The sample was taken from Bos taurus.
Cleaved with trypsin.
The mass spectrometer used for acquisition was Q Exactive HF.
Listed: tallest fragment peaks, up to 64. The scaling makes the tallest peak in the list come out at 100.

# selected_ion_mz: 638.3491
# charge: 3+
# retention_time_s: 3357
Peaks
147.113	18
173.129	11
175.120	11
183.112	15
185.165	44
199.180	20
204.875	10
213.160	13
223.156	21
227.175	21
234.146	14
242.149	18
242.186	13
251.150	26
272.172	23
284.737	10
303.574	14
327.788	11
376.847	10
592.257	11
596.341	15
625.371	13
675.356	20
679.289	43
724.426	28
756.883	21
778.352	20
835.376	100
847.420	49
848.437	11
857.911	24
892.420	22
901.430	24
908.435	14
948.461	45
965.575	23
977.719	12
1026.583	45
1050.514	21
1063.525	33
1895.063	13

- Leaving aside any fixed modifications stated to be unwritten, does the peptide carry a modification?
  Negative.

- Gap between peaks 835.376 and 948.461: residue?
  Difference 113.085, in line with leucine or isoleucine (L/I) (residue mass 113.084).

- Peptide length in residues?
  Peptide length = 18 residues.

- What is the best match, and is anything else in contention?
  LKSPQAVLQLGVSNEDSK
ID confidence: 99%

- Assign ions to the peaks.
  [(147.113, "y1"), (234.146, "y2"), (592.257, "y5"), (679.289, "y6"), (778.352, "y7"), (835.376, "y8"), (948.461, "y9"), (242.186, "b2"), (625.371, "b6"), (724.426, "b7"), (965.575, "b9")]

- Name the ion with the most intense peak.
  The ion at m/z 835.376 is y8, corresponding to the last 8 residues (GVSNEDSK), charge 1+.

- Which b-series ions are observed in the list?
  b2, b6, b7 and b9.

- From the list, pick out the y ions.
  y1, y2, y5, y6, y7, y8 and y9.